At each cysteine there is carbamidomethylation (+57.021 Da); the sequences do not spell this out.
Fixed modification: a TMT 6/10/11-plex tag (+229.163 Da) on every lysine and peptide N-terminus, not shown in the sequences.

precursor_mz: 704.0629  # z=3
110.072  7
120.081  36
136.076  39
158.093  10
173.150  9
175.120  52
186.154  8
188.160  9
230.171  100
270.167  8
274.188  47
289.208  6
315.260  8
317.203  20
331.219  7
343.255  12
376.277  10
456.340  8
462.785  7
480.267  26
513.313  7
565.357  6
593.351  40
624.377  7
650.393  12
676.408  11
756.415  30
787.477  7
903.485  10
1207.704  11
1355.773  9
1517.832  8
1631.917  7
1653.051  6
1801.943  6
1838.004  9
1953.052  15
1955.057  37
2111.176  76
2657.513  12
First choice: SYLYFTQFKAEVR 99%
Backbone bonds with an ion: 7 of 12; Neutral mass: 2109.167 Da
Matched peaks: 175.120 -> y1 | 274.188 -> y2 | 1207.704 -> y8 | 1517.832 -> y10 | 317.203 -> b1 | 480.267 -> b2 | 593.351 -> b3 | 756.415 -> b4 | 903.485 -> b5 | 158.093 -> y1-17 | 289.208 -> a1 | 565.357 -> a3 | 120.081 -> F immonium | 136.076 -> Y immonium | 230.171 -> whole tag

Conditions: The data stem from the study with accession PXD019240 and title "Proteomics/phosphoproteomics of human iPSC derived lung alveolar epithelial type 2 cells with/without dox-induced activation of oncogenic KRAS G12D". Organism: Homo sapiens. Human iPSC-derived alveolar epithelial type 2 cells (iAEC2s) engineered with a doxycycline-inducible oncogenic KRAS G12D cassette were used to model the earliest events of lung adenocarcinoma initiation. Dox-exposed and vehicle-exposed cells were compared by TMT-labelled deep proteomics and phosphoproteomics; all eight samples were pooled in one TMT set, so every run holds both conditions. Experimental condition: strain: iPSC line with NKX2-1 GFP and SFTPC tdTomato reporters; material: iPSC-derived alveolar epithelial type 2 cells; genotype: doxycycline-inducible KRAS G12D in AAVS1; extract: whole proteome; tmt mix: doxycycline vs vehicle. Proteins were cut into peptides with trypsin. Instrument of acquisition: Q Exactive HF-X. The software merged each recognised isotope cluster into one peak at charge 1.